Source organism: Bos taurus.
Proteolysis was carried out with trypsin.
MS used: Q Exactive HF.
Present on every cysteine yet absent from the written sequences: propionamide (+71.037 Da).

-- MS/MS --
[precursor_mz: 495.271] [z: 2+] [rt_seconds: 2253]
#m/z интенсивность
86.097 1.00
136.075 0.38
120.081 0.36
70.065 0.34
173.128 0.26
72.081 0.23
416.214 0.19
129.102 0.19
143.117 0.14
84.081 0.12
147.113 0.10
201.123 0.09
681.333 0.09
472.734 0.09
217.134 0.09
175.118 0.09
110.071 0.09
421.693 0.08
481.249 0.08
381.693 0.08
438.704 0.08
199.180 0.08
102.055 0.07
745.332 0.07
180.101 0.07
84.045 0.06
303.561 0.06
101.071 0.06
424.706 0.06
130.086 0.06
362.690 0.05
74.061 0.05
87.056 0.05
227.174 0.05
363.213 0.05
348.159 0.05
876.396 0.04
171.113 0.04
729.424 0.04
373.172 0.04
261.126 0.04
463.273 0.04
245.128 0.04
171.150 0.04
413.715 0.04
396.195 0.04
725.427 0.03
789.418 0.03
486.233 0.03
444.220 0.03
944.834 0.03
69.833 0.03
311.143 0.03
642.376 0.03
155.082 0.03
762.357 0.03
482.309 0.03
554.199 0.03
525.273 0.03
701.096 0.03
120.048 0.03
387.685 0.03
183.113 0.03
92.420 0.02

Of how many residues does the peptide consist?
9 residues in total.

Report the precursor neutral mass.
988.527 Da [(m/z − 1.00728) × 2].

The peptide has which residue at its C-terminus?
That is lysine (K).

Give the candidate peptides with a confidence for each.
TVM[Oxidation]LIPGDK
Estimated confidence: 0.99

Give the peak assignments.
{"y1": 147.11, "y4": 416.21, "y6": 642.38, "y7": 789.42, "b2": 201.12, "b3": 348.16, "y1-H2O": 129.10, "y1-NH3": 130.09, "b2-H2O": 183.11, "a1": 74.06, "a2": 173.13, "prec-CH4SO^2": 463.27, "internal-PG": 155.08, "internal-LI-CO": 199.18, "internal-LI": 227.17, "internal-M[Oxidation]L": 261.13, "imm P": 70.07, "imm V": 72.08, "imm K-NH3": 84.08, "imm L/I": 86.10}

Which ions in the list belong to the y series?
y1, y4, y6 and y7.

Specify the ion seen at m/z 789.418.
The peak at m/z 789.418 is the ion y7, which here means the last 7 residues (MLIPGDK), charge 1+.